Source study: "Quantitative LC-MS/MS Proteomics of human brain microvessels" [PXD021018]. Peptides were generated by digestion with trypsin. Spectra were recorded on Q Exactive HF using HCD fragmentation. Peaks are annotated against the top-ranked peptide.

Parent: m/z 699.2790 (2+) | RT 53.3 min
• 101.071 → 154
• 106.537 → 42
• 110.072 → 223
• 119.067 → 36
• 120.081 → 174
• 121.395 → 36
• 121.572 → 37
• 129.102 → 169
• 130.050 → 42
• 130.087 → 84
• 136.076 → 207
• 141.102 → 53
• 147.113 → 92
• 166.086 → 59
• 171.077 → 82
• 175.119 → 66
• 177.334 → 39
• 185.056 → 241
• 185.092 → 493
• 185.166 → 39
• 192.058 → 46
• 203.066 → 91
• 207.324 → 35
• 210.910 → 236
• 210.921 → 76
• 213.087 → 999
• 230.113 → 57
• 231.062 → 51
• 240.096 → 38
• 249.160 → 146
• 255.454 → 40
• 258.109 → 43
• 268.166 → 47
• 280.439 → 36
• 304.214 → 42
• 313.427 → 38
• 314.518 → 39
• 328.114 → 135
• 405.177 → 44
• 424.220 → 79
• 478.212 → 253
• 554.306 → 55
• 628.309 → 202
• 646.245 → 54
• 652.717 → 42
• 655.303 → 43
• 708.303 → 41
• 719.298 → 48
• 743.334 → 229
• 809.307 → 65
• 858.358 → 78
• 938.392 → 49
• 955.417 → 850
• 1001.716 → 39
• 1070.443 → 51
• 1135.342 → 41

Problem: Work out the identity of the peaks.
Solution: immonium F 120.081, y1-H2O 129.102, y1-NH3 130.087, immonium Y 136.076, y1 147.113, a2 203.066, b2 231.062, b3 328.114, y3 424.220, y8 2+ 478.212, y5 628.309, PDDGFN internal 646.245, y6 743.334, y7 858.358, y8-NH3 938.392, y8 955.417, y9 1070.443

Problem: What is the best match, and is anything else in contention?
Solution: DDPDPDDGFNYK
ID confidence: 99%
Also possible: none close

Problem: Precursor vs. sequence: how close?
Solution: Referenced to the computed m/z of 699.2782, the error is +1.1 ppm.

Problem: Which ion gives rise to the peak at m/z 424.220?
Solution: m/z 424.220 = y3; the last 3 residues (NYK), charge 1+.

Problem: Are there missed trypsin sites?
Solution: None were missed.